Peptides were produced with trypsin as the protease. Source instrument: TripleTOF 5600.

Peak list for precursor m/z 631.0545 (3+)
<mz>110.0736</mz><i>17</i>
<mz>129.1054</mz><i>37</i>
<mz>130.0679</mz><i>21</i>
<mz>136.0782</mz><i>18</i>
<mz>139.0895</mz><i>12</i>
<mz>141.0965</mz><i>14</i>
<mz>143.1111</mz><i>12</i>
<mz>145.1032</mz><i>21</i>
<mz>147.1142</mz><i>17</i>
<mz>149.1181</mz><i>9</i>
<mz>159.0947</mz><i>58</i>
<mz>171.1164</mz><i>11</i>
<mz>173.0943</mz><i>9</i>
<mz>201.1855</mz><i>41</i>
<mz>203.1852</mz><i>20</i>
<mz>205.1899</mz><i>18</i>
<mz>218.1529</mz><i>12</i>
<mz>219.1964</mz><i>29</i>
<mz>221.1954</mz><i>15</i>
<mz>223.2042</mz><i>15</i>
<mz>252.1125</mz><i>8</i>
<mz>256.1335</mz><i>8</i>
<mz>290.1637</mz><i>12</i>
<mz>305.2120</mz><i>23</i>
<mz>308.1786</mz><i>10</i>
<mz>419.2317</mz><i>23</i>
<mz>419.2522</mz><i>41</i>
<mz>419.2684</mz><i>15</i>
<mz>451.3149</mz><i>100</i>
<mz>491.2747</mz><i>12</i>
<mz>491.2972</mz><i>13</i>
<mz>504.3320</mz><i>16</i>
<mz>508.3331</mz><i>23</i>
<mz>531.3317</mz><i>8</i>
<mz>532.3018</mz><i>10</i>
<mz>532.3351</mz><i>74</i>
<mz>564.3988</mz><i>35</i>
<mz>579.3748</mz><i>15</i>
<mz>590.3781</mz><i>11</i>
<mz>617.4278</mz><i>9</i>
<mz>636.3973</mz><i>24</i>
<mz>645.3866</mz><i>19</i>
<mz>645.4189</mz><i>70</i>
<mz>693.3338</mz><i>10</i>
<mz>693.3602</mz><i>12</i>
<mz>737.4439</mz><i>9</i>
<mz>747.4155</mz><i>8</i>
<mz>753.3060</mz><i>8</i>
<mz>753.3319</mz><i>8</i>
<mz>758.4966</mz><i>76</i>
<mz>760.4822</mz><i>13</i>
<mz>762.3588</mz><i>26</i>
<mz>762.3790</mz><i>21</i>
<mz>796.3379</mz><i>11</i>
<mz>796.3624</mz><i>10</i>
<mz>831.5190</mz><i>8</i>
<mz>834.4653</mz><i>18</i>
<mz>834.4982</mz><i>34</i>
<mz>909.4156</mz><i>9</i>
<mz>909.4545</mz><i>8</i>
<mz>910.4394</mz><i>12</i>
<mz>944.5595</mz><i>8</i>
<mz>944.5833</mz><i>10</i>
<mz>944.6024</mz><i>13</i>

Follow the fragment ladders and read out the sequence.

The precursor ion (m/z 631.0545, charge 3+) has a neutral mass of 1890.142 Da.

y-ion series, C-terminus onward, starting at 19.018 (water plus a proton):
y1 451.3149: +432.2971 = K(+304.21)
y2 508.3331: +57.0182 = G
y3 579.3748: +71.0417 = A
y4 636.3973: +57.0225 = G
y5 737.4439: +101.0466 = T
y6 834.4982: +97.0543 = P
Last y ion to whole peptide (MH+): 1056.65 = a gap (residues unknown)

Beginning at a proton (1.007), read the b ions from the N-terminus:
b1 419.2522: +418.2449 = N with the terminal +304.21
b2 532.3351: +113.0829 = L/I
b3 645.4189: +113.0838 = L/I
b4 758.4966: +113.0777 = L/I
b5 944.5833: +186.0867 = W

From b 944.5833, y 834.4982 and the neutral mass: 113.07 = L/I

Match = [iTRAQ8plex]-NIIIWLPTGAGK[iTRAQ8plex], mass (calc.) = 1890.155 Da. Telling L from I takes more than these masses.

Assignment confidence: high
Fragment assignments: y1 = 451.31, y2 = 508.33, y3 = 579.37, y4 = 636.40, y5 = 737.44, y6 = 834.50, b1 = 419.25, b2 = 532.34, b3 = 645.42, b4 = 758.50, b5 = 944.58, a2 = 504.33, a3 = 617.43, imm. W = 159.09, intact tag = 305.21